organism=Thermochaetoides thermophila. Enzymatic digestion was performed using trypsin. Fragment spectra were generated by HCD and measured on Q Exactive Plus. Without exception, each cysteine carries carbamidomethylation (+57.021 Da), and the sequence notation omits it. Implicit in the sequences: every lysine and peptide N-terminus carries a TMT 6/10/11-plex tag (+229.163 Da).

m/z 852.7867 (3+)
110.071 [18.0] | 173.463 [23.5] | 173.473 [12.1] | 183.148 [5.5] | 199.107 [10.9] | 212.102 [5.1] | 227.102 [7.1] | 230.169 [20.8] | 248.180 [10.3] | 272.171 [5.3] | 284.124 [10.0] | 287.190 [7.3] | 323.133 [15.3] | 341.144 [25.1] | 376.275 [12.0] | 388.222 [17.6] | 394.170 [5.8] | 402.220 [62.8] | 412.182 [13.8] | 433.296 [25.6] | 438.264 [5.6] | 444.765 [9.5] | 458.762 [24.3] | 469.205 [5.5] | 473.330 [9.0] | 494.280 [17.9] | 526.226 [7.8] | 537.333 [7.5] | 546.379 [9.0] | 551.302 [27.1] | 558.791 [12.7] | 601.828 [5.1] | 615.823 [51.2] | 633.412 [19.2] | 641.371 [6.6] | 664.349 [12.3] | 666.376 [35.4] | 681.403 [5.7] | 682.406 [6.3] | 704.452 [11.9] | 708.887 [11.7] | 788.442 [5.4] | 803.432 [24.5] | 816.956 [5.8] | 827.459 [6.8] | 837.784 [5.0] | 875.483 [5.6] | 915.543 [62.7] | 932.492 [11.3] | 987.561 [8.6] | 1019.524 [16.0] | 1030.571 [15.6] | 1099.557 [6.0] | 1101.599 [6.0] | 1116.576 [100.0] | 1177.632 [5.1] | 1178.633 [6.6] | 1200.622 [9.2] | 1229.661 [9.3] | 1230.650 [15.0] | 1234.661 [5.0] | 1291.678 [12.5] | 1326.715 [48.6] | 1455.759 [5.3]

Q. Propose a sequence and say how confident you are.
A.
- HAVEHLANEPLPSGSFGLAQPR - confident

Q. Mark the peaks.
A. y11 1116.576 | b5^2 402.220 | b9^2 615.823 | y13 1326.715 | b4 666.376 | b8^2 551.302 | int. NEP 341.144 | b5 803.432 | b6^2 458.762 | whole tag 230.169 | immonium H 110.071 | b7^2 494.280 | y10 1019.524 | int. NEP-H2O 323.133 | b9 1230.650 | int. ANEP 412.182 | y11^2 558.791 | b10^2 664.349 | y9 932.492 | int. EP-CO 199.107 | y12 1229.661 | b7 987.561 | b3 537.333 | int. EP 227.102 | y6 641.371 | y11-NH3 1099.557 | b8 1101.599 | b2 438.264 | y7 788.442 | y14 1455.759 | y2 272.171

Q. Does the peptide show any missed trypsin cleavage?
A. No site was missed.